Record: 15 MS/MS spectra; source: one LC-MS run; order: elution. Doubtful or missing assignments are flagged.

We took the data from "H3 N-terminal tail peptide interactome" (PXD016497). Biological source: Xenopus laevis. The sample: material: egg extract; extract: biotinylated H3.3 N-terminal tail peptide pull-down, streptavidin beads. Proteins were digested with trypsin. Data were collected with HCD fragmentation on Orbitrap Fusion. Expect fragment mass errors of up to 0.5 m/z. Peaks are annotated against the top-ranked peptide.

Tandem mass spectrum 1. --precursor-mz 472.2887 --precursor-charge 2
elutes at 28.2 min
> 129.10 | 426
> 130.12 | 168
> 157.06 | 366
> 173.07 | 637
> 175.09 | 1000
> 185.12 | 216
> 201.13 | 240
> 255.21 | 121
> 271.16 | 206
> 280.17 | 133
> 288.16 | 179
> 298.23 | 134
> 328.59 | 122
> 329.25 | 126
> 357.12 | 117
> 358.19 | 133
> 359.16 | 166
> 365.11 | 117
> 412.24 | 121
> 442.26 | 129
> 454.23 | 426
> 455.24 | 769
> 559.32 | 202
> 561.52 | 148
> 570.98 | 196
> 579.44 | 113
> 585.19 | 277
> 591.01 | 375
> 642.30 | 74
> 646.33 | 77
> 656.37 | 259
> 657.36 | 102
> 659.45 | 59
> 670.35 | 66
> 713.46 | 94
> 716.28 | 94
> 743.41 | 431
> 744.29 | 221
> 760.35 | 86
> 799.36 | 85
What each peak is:
157.06	y1-H2O
175.09	y1
271.16	y2-NH3
288.16	y2
328.59	b6++
359.16	y3
585.19	b5
656.37	b6
657.36	b6 13C
Top candidate: KAQKEALR
Confidence in the match: 60%
Not ruled out: TALVRDIR, 15%

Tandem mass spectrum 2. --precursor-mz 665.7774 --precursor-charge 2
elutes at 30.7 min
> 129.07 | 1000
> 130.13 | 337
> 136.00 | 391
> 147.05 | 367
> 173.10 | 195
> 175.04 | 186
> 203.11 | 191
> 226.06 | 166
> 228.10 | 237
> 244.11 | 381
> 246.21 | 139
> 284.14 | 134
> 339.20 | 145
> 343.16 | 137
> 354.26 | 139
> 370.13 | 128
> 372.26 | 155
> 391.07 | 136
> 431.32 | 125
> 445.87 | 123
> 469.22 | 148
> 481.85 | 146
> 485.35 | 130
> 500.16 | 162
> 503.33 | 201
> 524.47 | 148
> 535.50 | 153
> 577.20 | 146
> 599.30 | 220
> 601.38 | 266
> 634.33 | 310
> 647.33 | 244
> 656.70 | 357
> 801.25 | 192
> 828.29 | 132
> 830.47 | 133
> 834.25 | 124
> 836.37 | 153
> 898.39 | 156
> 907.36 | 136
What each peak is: no ion series assigned
Top candidate: no peptide assigned

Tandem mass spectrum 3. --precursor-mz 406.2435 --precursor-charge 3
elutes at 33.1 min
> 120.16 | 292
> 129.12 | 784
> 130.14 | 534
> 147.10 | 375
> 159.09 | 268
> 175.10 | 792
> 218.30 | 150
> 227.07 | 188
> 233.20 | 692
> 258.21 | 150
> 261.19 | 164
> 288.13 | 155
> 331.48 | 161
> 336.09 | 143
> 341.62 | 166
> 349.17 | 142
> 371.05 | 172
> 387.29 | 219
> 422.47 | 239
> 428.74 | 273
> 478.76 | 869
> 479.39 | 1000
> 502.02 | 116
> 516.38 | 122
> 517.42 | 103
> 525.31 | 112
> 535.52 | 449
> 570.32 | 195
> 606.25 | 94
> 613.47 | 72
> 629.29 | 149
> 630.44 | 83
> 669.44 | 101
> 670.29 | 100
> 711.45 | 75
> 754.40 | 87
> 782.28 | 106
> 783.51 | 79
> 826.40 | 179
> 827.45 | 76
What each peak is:
120.16	Imm-F
175.10	y1
233.20	a2
261.19	b2
288.13	y2
387.29	y3
422.47	y7++
478.76	y8++
516.38	y4
535.52	y9++
613.47	y5-NH3
Top candidate: FIIGRNEVIR
Confidence in the match: 99%
Not ruled out: -
Molecular formula: C55H93N17O14
Precursor mass error: -0.1 ppm
Share of listed intensity explained: 40%
Cleavages seen: 7 of 9

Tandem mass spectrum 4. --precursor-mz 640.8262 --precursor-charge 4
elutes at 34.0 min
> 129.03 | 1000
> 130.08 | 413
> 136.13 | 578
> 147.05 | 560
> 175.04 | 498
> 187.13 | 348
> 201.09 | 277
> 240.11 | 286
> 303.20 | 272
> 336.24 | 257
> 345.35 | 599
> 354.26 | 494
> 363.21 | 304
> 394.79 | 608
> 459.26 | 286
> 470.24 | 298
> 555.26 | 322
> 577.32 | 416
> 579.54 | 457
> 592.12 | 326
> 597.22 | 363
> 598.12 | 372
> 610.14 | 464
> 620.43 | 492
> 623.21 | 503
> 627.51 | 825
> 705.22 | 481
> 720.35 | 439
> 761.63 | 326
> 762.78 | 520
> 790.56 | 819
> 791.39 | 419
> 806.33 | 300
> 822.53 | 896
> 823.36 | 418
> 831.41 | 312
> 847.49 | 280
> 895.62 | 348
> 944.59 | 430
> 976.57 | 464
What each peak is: no ion series assigned
Top candidate: no reliable match

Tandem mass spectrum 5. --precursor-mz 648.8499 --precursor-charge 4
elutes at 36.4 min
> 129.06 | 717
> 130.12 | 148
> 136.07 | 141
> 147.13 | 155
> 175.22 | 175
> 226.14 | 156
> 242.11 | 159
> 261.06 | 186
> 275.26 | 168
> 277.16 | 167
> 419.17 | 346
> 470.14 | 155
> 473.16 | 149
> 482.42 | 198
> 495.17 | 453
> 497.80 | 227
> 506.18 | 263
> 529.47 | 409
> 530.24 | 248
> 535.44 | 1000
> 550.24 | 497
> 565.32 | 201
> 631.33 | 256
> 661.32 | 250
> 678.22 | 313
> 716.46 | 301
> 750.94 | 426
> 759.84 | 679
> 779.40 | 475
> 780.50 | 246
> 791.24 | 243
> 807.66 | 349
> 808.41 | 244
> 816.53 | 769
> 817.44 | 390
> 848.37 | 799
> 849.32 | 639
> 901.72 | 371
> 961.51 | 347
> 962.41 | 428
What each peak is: no ion series assigned
Top candidate: none found

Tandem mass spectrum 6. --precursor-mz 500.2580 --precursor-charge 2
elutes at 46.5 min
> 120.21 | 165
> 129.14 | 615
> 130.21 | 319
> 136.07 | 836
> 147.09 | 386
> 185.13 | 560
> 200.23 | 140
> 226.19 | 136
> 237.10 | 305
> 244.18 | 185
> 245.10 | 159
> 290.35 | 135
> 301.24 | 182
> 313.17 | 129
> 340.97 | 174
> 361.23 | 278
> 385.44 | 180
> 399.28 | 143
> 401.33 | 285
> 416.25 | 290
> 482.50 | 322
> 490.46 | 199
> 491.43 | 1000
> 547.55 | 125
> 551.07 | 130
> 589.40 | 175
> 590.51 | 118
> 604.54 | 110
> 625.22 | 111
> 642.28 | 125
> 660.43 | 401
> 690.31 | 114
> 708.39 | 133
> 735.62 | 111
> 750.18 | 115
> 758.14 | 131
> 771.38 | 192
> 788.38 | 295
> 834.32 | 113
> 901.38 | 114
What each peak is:
129.14	y1-H2O
147.09	y1
226.19	b2
490.46	y4
491.43	prec-H2O++
589.40	y5
625.22	b6
660.43	y6
Top candidate: QPNAVDVEK
Confidence in the match: 80%
Not ruled out: -

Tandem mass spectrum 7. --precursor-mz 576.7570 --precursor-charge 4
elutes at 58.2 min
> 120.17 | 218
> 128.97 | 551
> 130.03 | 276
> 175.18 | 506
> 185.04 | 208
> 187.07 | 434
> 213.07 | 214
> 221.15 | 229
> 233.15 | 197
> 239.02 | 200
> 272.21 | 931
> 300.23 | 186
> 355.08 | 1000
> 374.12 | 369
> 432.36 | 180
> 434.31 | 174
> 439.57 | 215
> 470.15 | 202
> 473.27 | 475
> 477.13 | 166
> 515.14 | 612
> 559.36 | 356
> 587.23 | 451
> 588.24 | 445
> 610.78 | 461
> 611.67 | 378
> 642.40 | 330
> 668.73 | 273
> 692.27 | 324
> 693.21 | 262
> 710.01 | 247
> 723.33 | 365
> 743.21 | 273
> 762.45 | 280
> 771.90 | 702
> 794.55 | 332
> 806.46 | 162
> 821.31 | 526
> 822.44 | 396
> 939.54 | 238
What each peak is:
120.17	Imm-F
175.18	y1 or b2
610.78	y12++
692.27	y6
710.01	y14-H2O++
743.21	b14++
762.45	y15++ or b15-H2O++
Top candidate: SSFNECISESSNQAGAISESTR
Confidence in the match: 60%
Not ruled out: -

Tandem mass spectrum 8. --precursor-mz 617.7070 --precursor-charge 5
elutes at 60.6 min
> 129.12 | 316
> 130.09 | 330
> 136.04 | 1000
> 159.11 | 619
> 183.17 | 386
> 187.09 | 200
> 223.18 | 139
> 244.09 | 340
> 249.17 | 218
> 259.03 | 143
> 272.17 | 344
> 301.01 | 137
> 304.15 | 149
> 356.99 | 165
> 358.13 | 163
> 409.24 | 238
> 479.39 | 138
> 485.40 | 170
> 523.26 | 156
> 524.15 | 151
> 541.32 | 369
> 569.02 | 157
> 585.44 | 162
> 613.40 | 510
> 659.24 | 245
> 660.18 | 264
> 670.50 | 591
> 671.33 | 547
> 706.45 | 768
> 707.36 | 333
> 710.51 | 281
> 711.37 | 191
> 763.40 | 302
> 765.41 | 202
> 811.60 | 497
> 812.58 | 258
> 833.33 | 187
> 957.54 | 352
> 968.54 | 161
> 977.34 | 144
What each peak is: no ion series assigned
Top candidate: no peptide assigned

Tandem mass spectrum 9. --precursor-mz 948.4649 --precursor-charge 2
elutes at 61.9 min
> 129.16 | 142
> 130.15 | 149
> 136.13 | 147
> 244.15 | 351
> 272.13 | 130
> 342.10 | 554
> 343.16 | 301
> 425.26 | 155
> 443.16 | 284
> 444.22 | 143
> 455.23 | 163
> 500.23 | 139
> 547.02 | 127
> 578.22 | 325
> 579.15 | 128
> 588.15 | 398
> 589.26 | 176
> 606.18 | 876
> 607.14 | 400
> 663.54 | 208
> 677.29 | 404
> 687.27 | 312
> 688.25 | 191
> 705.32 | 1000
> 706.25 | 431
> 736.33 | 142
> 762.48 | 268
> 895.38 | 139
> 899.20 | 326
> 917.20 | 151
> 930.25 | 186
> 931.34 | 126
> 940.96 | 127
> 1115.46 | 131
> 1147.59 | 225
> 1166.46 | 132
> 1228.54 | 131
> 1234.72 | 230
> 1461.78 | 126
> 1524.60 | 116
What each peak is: no ion series assigned
Top candidate: unidentified

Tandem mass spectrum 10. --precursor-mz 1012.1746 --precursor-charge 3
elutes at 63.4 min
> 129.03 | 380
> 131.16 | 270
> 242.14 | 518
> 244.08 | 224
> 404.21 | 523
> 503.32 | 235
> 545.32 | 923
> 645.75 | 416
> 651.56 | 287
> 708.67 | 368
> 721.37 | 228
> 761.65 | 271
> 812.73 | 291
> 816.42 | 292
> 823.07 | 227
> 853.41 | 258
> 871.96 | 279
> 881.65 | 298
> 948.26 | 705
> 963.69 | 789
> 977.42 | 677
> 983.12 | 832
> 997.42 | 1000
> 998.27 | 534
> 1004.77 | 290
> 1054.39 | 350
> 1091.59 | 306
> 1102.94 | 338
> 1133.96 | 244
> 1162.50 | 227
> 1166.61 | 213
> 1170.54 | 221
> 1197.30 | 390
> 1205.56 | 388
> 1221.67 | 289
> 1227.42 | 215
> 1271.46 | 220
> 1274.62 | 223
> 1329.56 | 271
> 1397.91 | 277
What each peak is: no ion series assigned
Top candidate: no peptide assigned

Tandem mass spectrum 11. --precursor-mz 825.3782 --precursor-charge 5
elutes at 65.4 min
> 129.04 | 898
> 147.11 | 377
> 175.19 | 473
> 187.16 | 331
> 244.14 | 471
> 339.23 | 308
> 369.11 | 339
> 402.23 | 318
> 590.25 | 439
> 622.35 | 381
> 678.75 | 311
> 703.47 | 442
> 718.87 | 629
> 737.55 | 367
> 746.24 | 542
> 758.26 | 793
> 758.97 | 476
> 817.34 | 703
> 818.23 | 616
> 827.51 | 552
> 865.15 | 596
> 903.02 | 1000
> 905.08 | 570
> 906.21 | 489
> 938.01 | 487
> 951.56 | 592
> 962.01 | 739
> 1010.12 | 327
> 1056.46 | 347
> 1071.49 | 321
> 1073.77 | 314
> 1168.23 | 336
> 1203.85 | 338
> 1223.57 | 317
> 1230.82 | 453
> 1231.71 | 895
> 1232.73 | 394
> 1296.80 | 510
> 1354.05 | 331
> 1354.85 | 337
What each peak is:
175.19	y1
622.35	b11++
678.75	b12++
746.24	y6
817.34	y7
903.02	b24+++
1073.77	y18++ or y9
1223.57	y21++
1296.80	b23++
1354.05	b24++
Top candidate: SDTSGHFERLLISMCQGNRDESQNVNMQQAEQDAQR
Confidence in the match: 90%
Not ruled out: -
Molecular formula: C164H264N56O63S3
Precursor mass error: +5.0 ppm
Share of listed intensity explained: 25%
Cleavages seen: 8 of 35

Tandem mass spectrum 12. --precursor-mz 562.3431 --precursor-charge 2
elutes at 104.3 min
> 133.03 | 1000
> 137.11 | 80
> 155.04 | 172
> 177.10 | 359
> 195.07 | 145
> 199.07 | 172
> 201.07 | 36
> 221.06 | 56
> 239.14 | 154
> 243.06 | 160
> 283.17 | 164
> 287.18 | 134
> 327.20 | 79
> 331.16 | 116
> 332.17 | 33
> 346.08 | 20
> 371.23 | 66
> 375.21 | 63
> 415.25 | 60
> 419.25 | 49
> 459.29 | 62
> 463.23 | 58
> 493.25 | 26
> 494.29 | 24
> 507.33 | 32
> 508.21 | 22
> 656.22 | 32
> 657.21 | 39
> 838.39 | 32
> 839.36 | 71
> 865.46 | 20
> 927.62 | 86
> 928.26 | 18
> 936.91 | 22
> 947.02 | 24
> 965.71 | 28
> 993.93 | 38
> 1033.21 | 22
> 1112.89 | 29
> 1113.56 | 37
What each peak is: no ion series assigned
Top candidate: unknown

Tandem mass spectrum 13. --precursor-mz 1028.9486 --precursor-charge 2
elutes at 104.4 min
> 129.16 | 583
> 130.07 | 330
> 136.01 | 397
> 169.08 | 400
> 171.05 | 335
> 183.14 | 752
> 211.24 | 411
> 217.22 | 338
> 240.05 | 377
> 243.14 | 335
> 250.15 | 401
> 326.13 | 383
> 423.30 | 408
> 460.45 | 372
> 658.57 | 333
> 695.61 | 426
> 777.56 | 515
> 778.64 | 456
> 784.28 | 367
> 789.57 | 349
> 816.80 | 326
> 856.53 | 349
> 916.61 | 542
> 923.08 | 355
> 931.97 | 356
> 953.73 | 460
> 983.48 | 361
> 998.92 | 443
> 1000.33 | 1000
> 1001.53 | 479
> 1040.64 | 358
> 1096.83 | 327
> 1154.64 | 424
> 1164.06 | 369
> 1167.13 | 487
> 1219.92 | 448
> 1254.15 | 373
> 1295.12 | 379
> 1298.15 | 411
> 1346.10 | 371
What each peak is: no ion series assigned
Top candidate: unassigned

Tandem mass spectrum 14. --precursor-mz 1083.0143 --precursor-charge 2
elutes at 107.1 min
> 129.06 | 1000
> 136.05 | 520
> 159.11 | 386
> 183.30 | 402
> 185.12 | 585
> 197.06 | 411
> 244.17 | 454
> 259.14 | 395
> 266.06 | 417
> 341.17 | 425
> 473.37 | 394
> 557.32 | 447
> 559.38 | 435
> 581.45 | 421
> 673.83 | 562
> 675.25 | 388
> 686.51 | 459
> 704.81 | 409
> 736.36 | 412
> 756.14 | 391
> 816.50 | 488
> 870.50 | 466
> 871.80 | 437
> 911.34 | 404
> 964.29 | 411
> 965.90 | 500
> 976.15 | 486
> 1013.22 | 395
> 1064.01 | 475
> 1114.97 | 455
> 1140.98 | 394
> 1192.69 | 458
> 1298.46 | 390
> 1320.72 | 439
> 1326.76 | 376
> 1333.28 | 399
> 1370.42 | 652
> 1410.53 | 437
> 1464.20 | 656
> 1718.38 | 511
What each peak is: no ion series assigned
Top candidate: unidentified

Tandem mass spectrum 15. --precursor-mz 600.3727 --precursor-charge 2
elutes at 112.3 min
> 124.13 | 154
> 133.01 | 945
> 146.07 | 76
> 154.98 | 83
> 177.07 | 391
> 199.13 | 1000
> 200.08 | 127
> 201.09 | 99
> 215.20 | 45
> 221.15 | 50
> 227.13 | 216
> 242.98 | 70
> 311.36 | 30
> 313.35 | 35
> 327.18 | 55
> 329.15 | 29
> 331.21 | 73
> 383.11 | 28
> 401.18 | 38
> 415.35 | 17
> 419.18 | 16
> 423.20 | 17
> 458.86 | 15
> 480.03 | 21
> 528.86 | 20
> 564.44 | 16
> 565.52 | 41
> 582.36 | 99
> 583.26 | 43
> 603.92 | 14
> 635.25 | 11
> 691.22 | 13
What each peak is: no ion series assigned
Top candidate: no confident match